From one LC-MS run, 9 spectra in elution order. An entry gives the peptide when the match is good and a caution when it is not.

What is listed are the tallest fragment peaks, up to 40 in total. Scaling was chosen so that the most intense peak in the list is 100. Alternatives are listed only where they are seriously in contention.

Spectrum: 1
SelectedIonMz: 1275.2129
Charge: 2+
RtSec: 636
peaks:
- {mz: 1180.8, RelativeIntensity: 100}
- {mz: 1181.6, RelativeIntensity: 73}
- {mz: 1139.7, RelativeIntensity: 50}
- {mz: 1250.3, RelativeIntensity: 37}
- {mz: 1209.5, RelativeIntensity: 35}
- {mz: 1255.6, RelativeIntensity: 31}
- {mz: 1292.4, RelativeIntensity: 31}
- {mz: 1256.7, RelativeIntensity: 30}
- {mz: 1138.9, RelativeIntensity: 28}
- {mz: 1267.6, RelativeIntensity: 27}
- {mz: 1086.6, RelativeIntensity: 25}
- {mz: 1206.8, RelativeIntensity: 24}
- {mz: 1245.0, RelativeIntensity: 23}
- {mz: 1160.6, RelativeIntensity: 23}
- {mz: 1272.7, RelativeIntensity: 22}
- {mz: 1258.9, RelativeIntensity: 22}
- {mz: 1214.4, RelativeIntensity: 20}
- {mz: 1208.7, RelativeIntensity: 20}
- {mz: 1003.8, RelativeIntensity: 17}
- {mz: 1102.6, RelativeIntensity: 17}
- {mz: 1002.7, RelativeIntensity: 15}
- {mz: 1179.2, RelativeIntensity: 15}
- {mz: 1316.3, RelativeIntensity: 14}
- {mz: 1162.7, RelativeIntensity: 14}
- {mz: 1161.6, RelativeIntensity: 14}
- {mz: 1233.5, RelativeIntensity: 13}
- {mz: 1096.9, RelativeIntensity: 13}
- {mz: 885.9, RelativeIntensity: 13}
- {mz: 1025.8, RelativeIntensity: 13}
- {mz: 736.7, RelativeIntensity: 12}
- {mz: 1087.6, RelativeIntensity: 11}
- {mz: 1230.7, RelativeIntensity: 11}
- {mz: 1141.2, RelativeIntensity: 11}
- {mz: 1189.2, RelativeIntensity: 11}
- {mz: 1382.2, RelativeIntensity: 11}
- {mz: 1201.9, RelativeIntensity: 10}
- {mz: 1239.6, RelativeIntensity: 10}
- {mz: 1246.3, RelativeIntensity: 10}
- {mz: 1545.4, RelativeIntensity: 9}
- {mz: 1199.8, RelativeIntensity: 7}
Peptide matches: unknown
Observed mass: 2548.411 Da

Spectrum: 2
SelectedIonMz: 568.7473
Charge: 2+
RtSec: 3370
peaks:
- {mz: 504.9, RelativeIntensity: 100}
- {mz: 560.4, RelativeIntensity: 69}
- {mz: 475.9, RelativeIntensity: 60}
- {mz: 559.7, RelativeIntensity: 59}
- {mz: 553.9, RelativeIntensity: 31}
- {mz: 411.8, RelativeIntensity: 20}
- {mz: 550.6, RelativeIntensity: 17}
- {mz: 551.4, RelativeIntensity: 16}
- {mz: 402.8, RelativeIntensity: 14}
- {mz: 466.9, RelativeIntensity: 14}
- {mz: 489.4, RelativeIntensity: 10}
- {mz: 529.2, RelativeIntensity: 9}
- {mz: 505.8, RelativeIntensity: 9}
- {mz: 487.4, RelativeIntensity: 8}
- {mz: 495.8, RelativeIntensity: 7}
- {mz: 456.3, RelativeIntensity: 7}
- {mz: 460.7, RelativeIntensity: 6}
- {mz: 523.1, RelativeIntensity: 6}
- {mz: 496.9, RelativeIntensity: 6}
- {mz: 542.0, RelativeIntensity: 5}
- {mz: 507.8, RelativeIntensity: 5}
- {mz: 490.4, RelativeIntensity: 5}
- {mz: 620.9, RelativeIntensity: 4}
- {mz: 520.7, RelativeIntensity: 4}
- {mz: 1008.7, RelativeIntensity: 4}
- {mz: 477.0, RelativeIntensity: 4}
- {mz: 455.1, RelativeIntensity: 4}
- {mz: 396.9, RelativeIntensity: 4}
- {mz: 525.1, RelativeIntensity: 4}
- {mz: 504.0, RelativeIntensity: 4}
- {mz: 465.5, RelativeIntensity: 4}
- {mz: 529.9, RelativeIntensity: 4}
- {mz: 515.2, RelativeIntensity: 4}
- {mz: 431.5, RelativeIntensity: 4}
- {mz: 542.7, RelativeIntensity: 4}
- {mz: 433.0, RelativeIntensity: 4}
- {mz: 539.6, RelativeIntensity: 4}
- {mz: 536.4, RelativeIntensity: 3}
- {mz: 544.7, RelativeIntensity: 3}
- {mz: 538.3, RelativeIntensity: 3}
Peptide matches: no peptide assigned
Observed mass: 1135.480 Da

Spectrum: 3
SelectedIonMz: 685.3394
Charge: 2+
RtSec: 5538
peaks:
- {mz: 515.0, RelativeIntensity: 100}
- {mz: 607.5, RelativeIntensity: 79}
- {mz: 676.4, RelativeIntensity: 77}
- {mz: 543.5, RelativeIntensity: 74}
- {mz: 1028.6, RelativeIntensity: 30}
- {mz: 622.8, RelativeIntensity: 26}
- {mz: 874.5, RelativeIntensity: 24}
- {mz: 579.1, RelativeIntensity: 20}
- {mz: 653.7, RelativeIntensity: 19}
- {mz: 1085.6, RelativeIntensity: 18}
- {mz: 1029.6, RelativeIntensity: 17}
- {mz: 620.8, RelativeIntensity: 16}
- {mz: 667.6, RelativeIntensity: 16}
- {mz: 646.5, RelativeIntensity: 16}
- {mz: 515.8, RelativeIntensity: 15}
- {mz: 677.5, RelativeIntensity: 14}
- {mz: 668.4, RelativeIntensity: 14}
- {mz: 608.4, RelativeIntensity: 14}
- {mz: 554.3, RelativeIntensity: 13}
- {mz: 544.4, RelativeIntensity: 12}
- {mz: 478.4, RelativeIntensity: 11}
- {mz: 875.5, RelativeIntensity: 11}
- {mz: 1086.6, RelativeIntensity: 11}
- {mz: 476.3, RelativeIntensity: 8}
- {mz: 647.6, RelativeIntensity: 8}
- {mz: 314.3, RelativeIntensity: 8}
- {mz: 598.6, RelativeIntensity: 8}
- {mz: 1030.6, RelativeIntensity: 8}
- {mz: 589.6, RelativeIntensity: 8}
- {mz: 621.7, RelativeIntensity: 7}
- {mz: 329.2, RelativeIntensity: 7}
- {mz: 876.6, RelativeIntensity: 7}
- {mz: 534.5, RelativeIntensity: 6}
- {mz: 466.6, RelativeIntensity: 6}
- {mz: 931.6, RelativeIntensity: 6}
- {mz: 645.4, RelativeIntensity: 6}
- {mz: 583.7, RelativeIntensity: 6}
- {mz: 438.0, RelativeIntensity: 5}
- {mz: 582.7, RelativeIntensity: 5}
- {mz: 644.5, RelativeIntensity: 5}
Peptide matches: {"GVGAGPGPMGLM(ox)GPR": "99%"}
Intensity explained: 71% | Observed mass: 1368.664 Da
Labelled peaks: 515.0 y10++ | 607.5 y13++ | 676.4 prec-H2O++ | 543.5 y11++ | 1028.6 y10 | 874.5 y8 | 579.1 y12++ | 1085.6 y11 | 1029.6 y10 iso1 | 646.5 y6 | 478.4 b7-H2O | 875.5 y8 iso1 | 1086.6 y11 iso1 | 476.3 y4 | 647.6 y6 iso1 | 314.3 a5 | 589.6 y5 | 329.2 y3 | 931.6 y9 | 438.0 y8++

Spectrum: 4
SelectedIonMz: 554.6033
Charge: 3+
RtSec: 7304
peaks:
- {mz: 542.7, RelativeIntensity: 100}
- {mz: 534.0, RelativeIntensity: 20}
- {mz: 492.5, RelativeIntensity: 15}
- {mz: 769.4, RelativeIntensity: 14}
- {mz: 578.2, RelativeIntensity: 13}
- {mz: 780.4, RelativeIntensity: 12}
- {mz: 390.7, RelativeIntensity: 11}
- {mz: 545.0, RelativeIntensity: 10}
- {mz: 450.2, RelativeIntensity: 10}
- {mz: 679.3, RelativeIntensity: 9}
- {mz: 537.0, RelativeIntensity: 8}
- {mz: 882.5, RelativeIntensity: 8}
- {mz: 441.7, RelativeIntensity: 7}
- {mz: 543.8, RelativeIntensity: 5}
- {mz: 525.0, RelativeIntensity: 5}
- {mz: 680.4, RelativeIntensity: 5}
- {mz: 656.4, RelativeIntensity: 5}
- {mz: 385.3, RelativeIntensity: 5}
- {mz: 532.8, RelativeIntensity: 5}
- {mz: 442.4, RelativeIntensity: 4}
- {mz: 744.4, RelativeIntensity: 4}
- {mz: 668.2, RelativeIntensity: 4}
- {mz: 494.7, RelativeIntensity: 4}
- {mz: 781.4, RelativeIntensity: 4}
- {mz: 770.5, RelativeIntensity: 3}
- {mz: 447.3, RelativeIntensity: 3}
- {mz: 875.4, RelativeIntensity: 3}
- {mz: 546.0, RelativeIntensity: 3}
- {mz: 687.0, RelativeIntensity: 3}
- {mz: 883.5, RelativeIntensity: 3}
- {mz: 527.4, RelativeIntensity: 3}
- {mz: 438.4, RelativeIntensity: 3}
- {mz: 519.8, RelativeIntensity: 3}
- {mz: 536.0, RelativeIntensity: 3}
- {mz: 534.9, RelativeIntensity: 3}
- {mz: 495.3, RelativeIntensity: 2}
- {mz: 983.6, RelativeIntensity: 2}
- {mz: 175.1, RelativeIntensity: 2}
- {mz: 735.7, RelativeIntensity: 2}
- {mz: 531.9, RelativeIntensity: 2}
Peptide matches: {"HFLEELLTTQC(cam)DR": "99%"}
Intensity explained: 76% | Observed mass: 1660.788 Da
Labelled peaks: 542.7 b9++ | 534.0 b9-H2O++ | 492.5 b8++ | 769.4 b6 | 578.2 y4 | 780.4 y6 | 390.7 y6++ | 450.2 y3 | 679.3 y5 | 882.5 b7 | 656.4 b5 | 385.3 b6++ | 744.4 b12++ | 781.4 y6 iso1 | 770.5 b6 iso1 | 447.3 y7++ | 875.4 y7-H2O | 687.0 b11++ | 883.5 b7 iso1 | 527.4 b4 | 983.6 b8 | 175.1 y1

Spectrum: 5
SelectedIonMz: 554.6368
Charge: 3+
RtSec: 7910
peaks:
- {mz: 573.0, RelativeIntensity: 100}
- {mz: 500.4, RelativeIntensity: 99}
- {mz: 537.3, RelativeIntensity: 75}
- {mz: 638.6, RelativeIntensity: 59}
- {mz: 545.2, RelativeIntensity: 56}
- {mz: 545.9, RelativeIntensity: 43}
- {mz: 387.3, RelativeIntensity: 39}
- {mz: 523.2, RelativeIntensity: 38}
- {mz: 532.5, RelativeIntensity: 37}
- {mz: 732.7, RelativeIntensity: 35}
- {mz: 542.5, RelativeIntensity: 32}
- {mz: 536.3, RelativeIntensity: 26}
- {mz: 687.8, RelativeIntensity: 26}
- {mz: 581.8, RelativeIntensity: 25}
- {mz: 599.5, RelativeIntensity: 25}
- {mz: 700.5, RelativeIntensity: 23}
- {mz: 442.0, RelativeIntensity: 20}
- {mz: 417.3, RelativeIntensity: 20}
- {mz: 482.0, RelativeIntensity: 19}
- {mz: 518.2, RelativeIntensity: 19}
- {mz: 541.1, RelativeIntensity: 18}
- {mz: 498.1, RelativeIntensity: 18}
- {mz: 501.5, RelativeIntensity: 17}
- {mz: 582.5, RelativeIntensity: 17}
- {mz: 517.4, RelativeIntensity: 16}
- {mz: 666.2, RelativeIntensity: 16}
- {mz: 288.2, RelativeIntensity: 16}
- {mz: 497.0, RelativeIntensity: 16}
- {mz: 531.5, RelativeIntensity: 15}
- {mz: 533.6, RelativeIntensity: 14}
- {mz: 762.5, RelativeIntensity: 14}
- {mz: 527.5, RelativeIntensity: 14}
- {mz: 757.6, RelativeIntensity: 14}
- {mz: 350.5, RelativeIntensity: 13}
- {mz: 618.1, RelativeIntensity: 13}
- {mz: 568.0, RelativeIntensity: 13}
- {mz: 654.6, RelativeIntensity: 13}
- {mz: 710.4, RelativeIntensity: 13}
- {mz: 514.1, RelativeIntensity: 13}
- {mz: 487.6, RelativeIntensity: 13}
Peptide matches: {"SHYFGGLAETVLVIR": "99%"}
Intensity explained: 47% | Observed mass: 1660.889 Da
Labelled peaks: 573.0 b11-H2O++ | 500.4 y4 | 638.6 b12++ | 387.3 y3 | 532.5 b10++ | 687.8 b13++ | 581.8 b11++ | 599.5 y5 | 700.5 y6 | 417.3 b8++ | 482.0 b9++ | 501.5 y4 iso1 | 288.2 y2 | 762.5 b7

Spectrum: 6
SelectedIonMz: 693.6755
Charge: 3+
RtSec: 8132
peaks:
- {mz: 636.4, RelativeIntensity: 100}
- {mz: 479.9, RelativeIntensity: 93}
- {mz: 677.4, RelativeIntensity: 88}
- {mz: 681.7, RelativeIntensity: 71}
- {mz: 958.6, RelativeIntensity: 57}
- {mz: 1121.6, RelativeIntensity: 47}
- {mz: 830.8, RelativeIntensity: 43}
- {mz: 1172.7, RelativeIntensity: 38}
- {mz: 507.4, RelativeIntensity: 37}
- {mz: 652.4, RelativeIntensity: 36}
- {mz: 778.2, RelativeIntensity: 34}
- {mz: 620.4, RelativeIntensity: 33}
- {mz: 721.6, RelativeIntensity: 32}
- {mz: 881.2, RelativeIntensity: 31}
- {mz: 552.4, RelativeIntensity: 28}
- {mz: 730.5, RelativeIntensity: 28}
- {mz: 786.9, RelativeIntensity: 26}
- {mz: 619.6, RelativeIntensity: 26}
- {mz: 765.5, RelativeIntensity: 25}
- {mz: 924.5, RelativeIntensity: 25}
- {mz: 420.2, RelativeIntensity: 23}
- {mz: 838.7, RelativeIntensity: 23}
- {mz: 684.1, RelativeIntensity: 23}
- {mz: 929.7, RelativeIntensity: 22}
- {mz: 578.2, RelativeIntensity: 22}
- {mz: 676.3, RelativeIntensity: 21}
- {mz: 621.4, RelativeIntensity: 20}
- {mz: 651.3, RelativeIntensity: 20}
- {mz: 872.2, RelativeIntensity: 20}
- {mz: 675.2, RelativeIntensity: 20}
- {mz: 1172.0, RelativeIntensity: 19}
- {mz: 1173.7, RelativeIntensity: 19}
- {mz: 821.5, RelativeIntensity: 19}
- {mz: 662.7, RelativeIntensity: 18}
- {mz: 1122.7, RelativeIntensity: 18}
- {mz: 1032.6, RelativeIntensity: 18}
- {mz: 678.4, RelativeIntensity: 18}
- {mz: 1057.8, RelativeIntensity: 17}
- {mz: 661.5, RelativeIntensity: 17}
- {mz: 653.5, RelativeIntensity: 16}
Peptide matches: {"EDAGHYSFTIPALGLSTSGR": "90%"}
Intensity explained: 62% | Observed mass: 2078.005 Da
Labelled peaks: 636.4 b12-H2O++ | 479.9 y10++ | 677.4 y7 | 958.6 y10 | 1121.6 b10 | 830.8 b16++ | 1172.7 y12 | 507.4 y5 | 620.4 y6 | 721.6 b14-H2O++ | 881.2 b17++ | 552.4 b10-H2O++ | 730.5 b14++ | 786.9 b15++ | 924.5 b18++ | 420.2 y4 | 1173.7 y12 iso1 | 821.5 b16-H2O++ | 1122.7 b10 iso1 | 678.4 y7 iso1

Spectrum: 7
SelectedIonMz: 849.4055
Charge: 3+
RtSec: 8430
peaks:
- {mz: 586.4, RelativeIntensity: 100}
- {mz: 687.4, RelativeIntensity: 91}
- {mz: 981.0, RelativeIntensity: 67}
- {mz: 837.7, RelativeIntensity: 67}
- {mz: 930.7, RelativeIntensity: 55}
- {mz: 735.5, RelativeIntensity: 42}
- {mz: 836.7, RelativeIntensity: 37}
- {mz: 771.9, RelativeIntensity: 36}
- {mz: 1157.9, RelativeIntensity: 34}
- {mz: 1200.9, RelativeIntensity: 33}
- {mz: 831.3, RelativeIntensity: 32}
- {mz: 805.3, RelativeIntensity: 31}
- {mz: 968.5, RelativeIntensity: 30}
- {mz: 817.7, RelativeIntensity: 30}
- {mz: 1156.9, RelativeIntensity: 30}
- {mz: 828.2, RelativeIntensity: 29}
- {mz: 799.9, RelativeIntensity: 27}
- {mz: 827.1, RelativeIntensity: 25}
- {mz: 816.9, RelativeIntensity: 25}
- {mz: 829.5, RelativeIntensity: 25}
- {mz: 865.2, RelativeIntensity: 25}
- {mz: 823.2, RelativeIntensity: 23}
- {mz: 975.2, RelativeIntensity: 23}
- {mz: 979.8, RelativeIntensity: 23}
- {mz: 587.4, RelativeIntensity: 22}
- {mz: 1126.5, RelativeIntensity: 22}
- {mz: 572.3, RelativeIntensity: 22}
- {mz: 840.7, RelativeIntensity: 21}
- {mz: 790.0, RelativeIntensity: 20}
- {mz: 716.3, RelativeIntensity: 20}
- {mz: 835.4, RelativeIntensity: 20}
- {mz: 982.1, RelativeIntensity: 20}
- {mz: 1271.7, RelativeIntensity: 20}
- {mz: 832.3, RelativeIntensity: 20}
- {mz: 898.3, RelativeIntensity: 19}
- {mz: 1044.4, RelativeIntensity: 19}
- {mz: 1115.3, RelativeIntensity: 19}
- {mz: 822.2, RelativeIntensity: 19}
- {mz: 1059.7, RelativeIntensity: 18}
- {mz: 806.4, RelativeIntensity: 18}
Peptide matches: {"TTEEC(cam)LAYFGVSETTGLTPDQVK": "90%"}
Intensity explained: 50% | Observed mass: 2545.195 Da
Labelled peaks: 586.4 y5 | 687.4 y6 | 981.0 b18++ | 930.7 b17++ | 735.5 b13-H2O++ | 836.7 b15-H2O++ | 1200.9 b22++ | 805.3 b7 | 968.5 b8 | 587.4 y5 iso1 | 790.0 y15++ | 716.3 b6-H2O or y14++ | 1271.7 b11 | 1115.3 b9 | 1059.7 y10 | 806.4 b7 iso1

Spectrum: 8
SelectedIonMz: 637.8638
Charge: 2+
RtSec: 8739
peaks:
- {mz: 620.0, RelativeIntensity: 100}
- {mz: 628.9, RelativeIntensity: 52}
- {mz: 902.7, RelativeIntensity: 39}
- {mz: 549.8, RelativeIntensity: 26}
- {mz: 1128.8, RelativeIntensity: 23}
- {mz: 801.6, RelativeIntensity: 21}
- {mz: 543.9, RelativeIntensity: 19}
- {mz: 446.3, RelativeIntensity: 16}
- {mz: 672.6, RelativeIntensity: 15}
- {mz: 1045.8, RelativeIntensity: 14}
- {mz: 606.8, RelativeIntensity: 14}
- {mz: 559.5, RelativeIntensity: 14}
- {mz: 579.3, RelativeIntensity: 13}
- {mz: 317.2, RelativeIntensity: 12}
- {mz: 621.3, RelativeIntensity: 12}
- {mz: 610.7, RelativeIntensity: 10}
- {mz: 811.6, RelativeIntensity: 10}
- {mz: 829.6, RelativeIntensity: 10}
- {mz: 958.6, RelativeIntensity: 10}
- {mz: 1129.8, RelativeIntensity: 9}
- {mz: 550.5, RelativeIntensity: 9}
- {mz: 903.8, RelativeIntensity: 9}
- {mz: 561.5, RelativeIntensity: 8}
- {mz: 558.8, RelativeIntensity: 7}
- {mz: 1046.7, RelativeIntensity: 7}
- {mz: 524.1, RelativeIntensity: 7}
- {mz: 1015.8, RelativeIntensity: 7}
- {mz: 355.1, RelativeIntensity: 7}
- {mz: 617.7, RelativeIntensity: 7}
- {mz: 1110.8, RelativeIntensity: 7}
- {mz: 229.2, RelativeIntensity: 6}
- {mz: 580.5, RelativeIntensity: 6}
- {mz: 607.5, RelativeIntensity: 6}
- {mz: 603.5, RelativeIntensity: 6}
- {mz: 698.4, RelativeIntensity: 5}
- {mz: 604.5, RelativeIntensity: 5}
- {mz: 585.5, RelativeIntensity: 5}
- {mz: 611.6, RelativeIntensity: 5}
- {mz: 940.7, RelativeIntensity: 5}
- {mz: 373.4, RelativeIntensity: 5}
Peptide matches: {"GTTLTELLEGLK": "99%"}
Intensity explained: 50% | Observed mass: 1273.713 Da
Labelled peaks: 628.9 prec-H2O++ | 902.7 y8 | 1128.8 b11 | 801.6 y7 | 446.3 y4 | 672.6 y6 | 559.5 y5 | 317.2 y3 | 811.6 b8-H2O | 829.6 b8 | 958.6 b9 | 1129.8 b11 iso1 | 903.8 y8 iso1 | 558.8 y10++ | 1015.8 y9 | 1110.8 b11-H2O | 603.5 b6 | 698.4 b7-H2O | 585.5 b6-H2O | 940.7 b9-H2O | 373.4 b4

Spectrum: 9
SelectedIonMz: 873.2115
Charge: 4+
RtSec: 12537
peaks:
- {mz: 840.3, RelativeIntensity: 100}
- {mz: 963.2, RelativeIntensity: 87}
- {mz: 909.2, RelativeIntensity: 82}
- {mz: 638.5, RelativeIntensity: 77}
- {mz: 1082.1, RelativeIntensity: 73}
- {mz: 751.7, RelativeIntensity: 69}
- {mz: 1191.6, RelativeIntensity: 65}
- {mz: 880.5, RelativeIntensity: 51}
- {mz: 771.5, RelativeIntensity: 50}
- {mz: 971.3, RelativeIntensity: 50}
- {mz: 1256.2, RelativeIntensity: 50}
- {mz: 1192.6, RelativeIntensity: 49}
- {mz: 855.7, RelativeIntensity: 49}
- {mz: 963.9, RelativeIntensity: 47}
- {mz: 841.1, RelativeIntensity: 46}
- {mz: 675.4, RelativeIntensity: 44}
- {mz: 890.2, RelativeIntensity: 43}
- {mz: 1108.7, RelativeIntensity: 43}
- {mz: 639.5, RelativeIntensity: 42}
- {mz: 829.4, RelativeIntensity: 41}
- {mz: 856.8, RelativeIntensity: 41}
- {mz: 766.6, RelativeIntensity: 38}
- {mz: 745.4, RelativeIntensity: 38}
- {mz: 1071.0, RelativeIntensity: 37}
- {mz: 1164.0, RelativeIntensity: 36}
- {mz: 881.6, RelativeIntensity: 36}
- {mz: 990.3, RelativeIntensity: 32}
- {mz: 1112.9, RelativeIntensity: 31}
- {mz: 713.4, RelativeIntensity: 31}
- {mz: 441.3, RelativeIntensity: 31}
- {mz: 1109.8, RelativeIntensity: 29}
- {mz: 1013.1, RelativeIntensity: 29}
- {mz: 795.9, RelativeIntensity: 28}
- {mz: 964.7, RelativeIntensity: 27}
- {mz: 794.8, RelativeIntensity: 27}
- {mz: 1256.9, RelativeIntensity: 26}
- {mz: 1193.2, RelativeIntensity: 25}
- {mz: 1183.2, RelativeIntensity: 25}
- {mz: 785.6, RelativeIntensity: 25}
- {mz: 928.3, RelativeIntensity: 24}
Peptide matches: unidentified
Observed mass: 3488.817 Da

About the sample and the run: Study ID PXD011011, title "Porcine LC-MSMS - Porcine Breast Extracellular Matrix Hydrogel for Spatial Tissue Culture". The biological material was derived from Sus scrofa domesticus. Proteomic characterisation of the extracellular matrix extracted from decellularised porcine breast fatty tissue, used to make hydrogels and porous scaffolds for spatial culture of human breast cells. Decellularisation with detergents (conventional method versus a modified method) was followed by protein extraction with a urea/thiourea gradient and LC-MS/MS identification. Breast fatty tissue homogenised, defatted, decellularised with Triton X-100 or CHAPSO plus lipase, lyophilised; ECM proteins extracted with NaCl and urea/thiourea gradient, pooled, dialysed; LC-MS/MS on LTQ Orbitrap Elite. Recorded for this sample: material: decellularized breast fatty tissue extracellular matrix. Cleaved with trypsin. Instrument of acquisition: LTQ Orbitrap Elite. Fragment masses are of low resolution, good to about 0.5 m/z.